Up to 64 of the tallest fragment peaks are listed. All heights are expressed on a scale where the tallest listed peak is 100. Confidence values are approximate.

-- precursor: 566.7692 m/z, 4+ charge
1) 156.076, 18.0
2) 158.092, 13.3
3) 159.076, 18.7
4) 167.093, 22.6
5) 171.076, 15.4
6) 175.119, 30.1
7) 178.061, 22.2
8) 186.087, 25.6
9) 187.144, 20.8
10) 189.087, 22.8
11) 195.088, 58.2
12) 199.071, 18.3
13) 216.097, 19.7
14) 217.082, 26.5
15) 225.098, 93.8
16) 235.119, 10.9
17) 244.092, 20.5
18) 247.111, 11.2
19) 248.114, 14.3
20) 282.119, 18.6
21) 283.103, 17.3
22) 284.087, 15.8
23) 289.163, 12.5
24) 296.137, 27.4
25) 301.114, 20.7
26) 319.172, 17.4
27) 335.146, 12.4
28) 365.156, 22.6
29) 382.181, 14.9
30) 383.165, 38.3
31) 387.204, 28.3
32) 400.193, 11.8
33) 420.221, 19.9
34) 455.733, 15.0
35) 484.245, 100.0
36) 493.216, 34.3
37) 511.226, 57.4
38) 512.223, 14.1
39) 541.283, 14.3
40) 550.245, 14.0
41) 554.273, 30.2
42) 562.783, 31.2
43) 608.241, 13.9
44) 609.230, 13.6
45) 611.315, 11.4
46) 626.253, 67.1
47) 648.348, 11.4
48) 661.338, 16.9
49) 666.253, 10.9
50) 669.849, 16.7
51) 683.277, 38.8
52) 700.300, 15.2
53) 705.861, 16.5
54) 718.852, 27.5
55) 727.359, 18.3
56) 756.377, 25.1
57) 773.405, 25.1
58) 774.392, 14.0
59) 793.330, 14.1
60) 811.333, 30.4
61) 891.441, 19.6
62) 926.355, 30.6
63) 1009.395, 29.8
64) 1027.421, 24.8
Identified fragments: 175.119 is y1 +R, 289.163 is y3 +GG, 773.405 is y8, 387.204 is y8++, 455.733 is y9++ +H, 484.245 is y10++ +G, 562.783 is y11++ +R[Deamidated], 669.849 is y13++ +TI, 727.359 is y14++ +D, 225.098 is b2 +HS, 296.137 is b3 +A, 383.165 is b4 +S, 511.226 is b5 +Q, 626.253 is b6 +D, 683.277 is b7 +G, 811.333 is b8 +Q, 926.355 is b9 +D, 1027.421 is b10 +T, 158.092 is y1-NH3, 756.377 is y8-NH3, 554.273 is y11-NH3++, 661.338 is y13-NH3++, 718.852 is y14-NH3++, 365.156 is b4-H2O, 493.216 is b5-H2O, 247.111 is b5-H2O++, 608.241 is b6-H2O, 609.230 is b6-NH3, 666.253 is b7-NH3, 793.330 is b8-H2O, 1009.395 is b10-H2O, 159.076 is internal-SA, 167.093 is internal-GH-CO, 186.087 is internal-GQ, 189.087 is internal-DT-CO, 195.088 is internal-GH, 199.071 is internal-DT-H2O, 216.097 is internal-SQ, 217.082 is internal-DT, 235.119 is internal-HP, 244.092 is internal-QD, 301.114 is internal-QDG
Likeliest peptide: HSASQDGQDTIR[Deamidated]GHPGSSRGGR
How sure: 90%
Modifications: citrullination on R12; Chemical formula: C88H142N36O35; Precursor error: +1.7 ppm; Matched intensity: 78%; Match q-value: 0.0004; Protein: Filaggrin (FLG, P20930); Protein's organism: Homo sapiens; Residues whose order the peaks leave open: H1-S2, P15-R19

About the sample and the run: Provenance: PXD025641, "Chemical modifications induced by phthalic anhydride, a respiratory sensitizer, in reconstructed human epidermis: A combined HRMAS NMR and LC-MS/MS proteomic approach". Sample organism: Homo sapiens. Conditions of this sample: material: reconstructed human epidermis; treatment: phthalic anhydride (13C). Proteins were digested with trypsin. Mass spectrometer used: Q Exactive HF.